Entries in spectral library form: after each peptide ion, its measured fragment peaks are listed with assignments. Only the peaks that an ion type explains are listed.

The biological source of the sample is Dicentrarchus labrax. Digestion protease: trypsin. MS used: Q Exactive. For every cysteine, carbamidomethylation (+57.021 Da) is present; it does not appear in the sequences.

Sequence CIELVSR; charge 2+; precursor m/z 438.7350
<peaks>
72.082/54.7 (immonium V)
84.045/5.9 (immonium E-H2O)
86.097/79.9 (immonium L/I)
102.055/6.9 (immonium E)
112.087/3.2 (immonium R-NH3)
133.043/18.0 (a1)
158.093/4.8 (y1-NH3)
159.113/3.2 (int(VS-CO))
175.119/16.1 (y1)
187.108/4.0 (int(VS))
215.139/4.8 (int(IE-CO))
243.134/8.0 (int(IE))
245.124/6.6 (y2-NH3)
246.127/100.0 (a2)
262.151/5.7 (y2)
274.122/10.0 (b2)
361.220/11.2 (y3)
403.165/6.4 (b3)
474.304/19.8 (y4)
585.336/9.2 (y5-H2O)
603.346/50.0 (y5)
716.428/3.1 (y6)
</peaks>
P(correct): 99%

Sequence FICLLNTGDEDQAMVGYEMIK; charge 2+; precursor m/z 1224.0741
<peaks>
233.164/34.6 (a2)
246.127/22.2 (int(IC-CO))
260.197/16.9 (y2)
261.160/40.3 (b2)
274.121/31.2 (int(IC))
387.205/36.5 (int(ICL))
421.190/100.0 (b3)
506.278/19.2 (a4)
520.278/16.7 (y4)
534.276/34.1 (b4)
683.345/16.2 (y5)
740.364/86.8 (y6)
839.438/22.1 (y7)
970.474/14.9 (y8)
1585.687/27.8 (y14)
1686.748/30.0 (y15)
1800.766/18.3 (y16)
</peaks>
P(correct): 99%

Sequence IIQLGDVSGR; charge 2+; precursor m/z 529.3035
<peaks>
84.045/10.0 (immonium Q-NH3)
86.097/100.0 (immonium L/I)
101.071/17.7 (immonium Q)
143.118/1.6 (int(LG-CO))
158.093/2.3 (y1-NH3)
171.113/3.0 (int(LG))
175.119/8.4 (y1)
199.181/36.4 (a2)
214.155/5.4 (int(IQ-CO))
227.175/12.8 (b2)
232.140/3.0 (y2)
242.150/9.3 (int(IQ))
302.146/1.6 (y3-NH3)
319.172/8.5 (y3)
355.234/14.5 (b3)
407.215/12.2 (y8-H2O++)
418.241/17.0 (y4)
533.267/3.6 (y5)
590.290/29.6 (y6)
703.373/22.1 (y7)
813.419/3.8 (y8-H2O)
814.406/5.3 (y8-NH3)
831.431/13.5 (y8)
944.517/1.7 (y9)
</peaks>
P(correct): 99%

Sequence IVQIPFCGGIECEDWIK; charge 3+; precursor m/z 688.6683
<peaks>
143.118/9.5 (int(GI-CO))
147.113/27.1 (y1)
159.092/23.6 (immonium W)
171.112/10.8 (int(GI))
185.165/33.5 (a2)
213.160/29.5 (b2)
214.155/12.8 (int(QI-CO))
217.133/23.7 (int(PF-CO))
228.134/14.2 (int(VQ))
242.150/19.0 (int(QI))
245.128/18.0 (int(PF))
260.197/14.4 (y2)
275.081/11.9 (int(CGG))
313.223/10.4 (a3)
341.218/100.0 (b3)
405.106/13.1 (int(CED))
405.157/18.0 (int(PFC))
446.276/25.1 (y3)
454.302/15.9 (b4)
462.178/9.5 (int(PFCG))
519.202/16.5 (int(PFCGG))
534.146/8.7 (int(ECED))
551.357/9.9 (b5)
591.185/10.1 (int(CEDW))
632.283/12.5 (int(PFCGGI))
690.346/18.8 (y5)
850.374/33.4 (y6)
961.409/10.8 (y7-H2O)
979.416/54.3 (y7)
1206.541/22.1 (y10)
</peaks>
P(correct): 99%

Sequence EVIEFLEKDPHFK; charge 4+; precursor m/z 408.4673
<peaks>
120.081/100.0 (immonium F)
129.102/75.0 (y1-H2O)
130.086/24.8 (y1-NH3)
147.113/44.2 (y1)
201.123/36.3 (a2)
229.118/8.4 (b2)
264.650/62.7 (y4++)
277.154/65.6 (y2-NH3)
294.181/45.4 (y2)
324.191/6.6 (b3-H2O)
355.161/7.0 (int(EKD-H2O))
373.171/11.9 (int(EKD))
390.201/9.2 (int(IEF))
431.240/32.6 (y3)
486.255/11.2 (b8-NH3++)
528.292/42.2 (y4)
771.414/7.0 (y6)
900.456/9.4 (y7)
</peaks>
P(correct): 99%

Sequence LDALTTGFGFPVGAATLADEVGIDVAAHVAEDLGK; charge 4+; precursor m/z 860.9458
<peaks>
245.077/29.1 (int(DE))
254.149/54.3 (int(PVG))
262.118/17.1 (int(GFG))
286.139/17.3 (int(EVG))
300.155/100.0 (b3)
316.114/37.4 (int(ADE))
317.218/54.8 (y3)
325.187/30.8 (int(PVGA))
385.207/16.9 (int(VGID))
385.244/23.2 (a4)
396.224/33.1 (int(PVGAA))
401.167/16.1 (int(DEVG))
401.201/27.8 (int(DALT))
413.238/24.5 (b4)
415.181/17.9 (int(ADEV))
432.244/23.7 (y4)
561.289/18.6 (y5)
632.324/63.5 (y6)
697.866/41.1 (y14++)
731.393/39.1 (y7)
747.400/23.0 (y15++)
858.434/19.5 (b9-H2O)
868.452/59.5 (y8)
876.448/23.3 (b9)
904.954/44.0 (y18++)
905.457/55.5 (y18++ M+1)
939.486/46.9 (y9)
961.493/22.9 (y19++)
1005.501/38.5 (b10-H2O)
1010.525/63.6 (y10)
1023.512/54.6 (b10)
1109.594/41.7 (y11)
1224.621/86.8 (y12)
1337.697/19.4 (y13)
1394.728/95.8 (y14)
1737.864/21.0 (y17)
</peaks>
P(correct): 99%